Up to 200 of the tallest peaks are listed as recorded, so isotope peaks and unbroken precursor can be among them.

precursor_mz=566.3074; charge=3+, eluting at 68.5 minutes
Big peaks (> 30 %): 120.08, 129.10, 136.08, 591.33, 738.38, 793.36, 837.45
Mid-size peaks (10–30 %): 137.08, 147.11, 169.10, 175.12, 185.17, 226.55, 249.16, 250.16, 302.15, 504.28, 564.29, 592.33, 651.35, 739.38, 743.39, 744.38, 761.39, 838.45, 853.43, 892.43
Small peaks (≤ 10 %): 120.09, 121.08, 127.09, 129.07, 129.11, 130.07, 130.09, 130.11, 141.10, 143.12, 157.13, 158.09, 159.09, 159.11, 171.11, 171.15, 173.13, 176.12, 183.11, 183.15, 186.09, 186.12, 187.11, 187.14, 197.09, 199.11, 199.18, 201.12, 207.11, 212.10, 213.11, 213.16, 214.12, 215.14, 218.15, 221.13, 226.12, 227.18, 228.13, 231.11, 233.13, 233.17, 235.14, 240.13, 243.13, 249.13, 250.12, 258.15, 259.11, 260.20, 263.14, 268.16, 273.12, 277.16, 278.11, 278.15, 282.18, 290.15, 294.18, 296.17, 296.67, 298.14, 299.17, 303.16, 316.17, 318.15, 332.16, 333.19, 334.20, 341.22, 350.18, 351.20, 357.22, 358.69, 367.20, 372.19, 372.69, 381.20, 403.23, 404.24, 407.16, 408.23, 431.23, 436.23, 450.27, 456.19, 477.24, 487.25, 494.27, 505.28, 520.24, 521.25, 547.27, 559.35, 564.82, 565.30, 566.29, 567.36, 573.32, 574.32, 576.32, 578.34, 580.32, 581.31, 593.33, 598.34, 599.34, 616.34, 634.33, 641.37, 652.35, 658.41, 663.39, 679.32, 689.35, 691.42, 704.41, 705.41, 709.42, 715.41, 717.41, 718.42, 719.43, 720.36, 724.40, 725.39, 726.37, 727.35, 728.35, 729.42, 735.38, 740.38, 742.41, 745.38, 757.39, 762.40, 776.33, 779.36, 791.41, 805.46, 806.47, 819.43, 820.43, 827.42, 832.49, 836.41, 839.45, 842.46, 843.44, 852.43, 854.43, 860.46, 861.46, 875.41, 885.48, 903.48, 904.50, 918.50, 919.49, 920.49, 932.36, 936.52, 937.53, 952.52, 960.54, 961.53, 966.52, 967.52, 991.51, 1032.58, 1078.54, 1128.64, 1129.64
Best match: QKGVANYVVSFTLDR (99%)
Mods: none; Intensity explained: 47%; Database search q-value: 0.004; Protein match: Protein translocase subunit SecD (secD, H9UE72); Species: Fervidobacterium pennivorans; Precursor neutral mass: 1695.900 Da; Residues the ladder does not order: Q1-N6
Interpreted peaks: 120.08 [b2-H2O(2+)], 129.11 [imm. R], 136.08 [imm. Y], 137.08 [imm. Y 13C], 143.12 [internal VA-CO], 158.09 [y1-NH3], 159.11 [internal VS-CO], 169.10 [internal VS-H2O], 171.11 [internal VA], 175.12 [y1], 176.12 [y1 13C], 186.09 [internal AN], 186.12 [internal KG], 187.11 [internal VS], 187.14 [internal TL-CO], 215.14 [internal TL], 221.13 [internal FT-CO], 228.13 [internal GVA], 231.11 [internal FT-H2O], 235.14 [internal YV-CO], 240.13 [b2-NH3], 249.13 [internal FT], 250.12 [internal NY-CO], 263.14 [internal YV], 273.12 [y2-NH3], 278.11 [internal NY], 290.15 [y2], 296.17 [b3-H2O], 372.19 [b7-H2O(2+)], 372.69 [b7-NH3(2+)], 381.20 [b7(2+)], 403.23 [y3], 404.24 [y3 13C], 487.25 [y4-NH3], 504.28 [y4], 580.32 [b6-H2O], 581.31 [b6-NH3], 598.34 [b6], 599.34 [b6 13C], 634.33 [y5-NH3], 651.35 [y5], 652.35 [y5 13C], 720.36 [y6-H2O], 738.38 [y6], 739.38 [y6 13C], 740.38 [y6 13C2], 743.39 [b7-H2O], 744.38 [b7-NH3], 745.38 [b7-NH3 13C], 761.39 [b7], 762.40 [b7 13C], 819.43 [y7-H2O], 820.43 [y7-H2O 13C], 837.45 [y7], 838.45 [y7 13C], 839.45 [y7 13C2], 842.46 [b8-H2O], 843.44 [b8-NH3], 860.46 [b8], 861.46 [b8 13C], 918.50 [y8-H2O], 919.49 [y8-H2O 13C], 936.52 [y8]

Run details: The sample derives from Fervidobacterium pennivorans DSM 9078. Experimental condition: strain: DSM 9078; genome: CP003260. The protein sample was treated with trypsin for digestion. The data come from Orbitrap Exploris 480.